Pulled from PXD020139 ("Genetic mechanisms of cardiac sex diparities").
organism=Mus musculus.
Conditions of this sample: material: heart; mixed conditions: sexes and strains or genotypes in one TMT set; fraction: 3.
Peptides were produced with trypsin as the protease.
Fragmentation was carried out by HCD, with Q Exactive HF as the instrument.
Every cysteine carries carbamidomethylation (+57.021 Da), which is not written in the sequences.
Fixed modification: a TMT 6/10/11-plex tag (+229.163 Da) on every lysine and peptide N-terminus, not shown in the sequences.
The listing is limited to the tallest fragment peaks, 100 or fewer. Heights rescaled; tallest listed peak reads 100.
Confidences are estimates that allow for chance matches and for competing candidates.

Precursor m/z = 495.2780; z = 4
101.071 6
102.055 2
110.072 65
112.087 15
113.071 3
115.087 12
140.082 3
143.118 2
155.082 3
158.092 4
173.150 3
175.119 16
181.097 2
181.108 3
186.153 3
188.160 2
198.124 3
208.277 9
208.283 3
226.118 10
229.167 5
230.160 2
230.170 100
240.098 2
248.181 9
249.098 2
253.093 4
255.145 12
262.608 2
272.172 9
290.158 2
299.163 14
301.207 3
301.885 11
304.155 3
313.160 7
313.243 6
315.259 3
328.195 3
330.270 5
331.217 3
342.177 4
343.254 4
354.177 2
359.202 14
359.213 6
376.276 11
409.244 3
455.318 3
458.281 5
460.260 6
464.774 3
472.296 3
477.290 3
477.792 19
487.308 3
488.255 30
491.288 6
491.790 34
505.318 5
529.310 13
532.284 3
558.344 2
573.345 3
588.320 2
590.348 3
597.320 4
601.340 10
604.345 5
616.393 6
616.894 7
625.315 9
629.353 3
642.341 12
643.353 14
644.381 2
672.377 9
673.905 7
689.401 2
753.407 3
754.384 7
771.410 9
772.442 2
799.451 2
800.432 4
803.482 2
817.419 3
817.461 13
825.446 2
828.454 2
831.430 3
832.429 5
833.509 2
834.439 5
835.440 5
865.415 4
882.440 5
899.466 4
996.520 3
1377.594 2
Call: EEHKPQQNGISPR
Assignment confidence: near certain
Formula: C79[13C]8H142N24[15N]2O26 | Monoisotopic mass: 1977.0798 Da | Explained intensity: 56% | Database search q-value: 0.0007 | Source protein: Ubiquitin carboxyl-terminal hydrolase 13 (Usp13, Q5BKP2) | Protein positions: 413-425 | Taxon: Mus musculus | Order not shown by the fragments: G9-I10
Marked peaks: 101.071: imm(Q); 102.055: imm(E); 110.072: imm(H); 112.087: imm(R-17); 158.092: y1-17; 175.119: y1; 230.170: cleaved tag; 255.145: y2-17; 272.172: y2; 304.155: b3-18^2+; 313.160: b3^2+; 328.195: b4^3+; 331.217: a1; 342.177: y3-17; 354.177: internal PQQ; 359.202: y3; 359.213: b1; 460.260: a2; 488.255: b2; 491.790: b4^2+; 529.310: y5; 597.320: a3; 604.345: b6^2+; 625.315: b3; 643.353: y6; 753.407: y7-18; 754.384: y7-17; 771.410: y7; 882.440: y8-17; 899.466: y8; 996.520: y9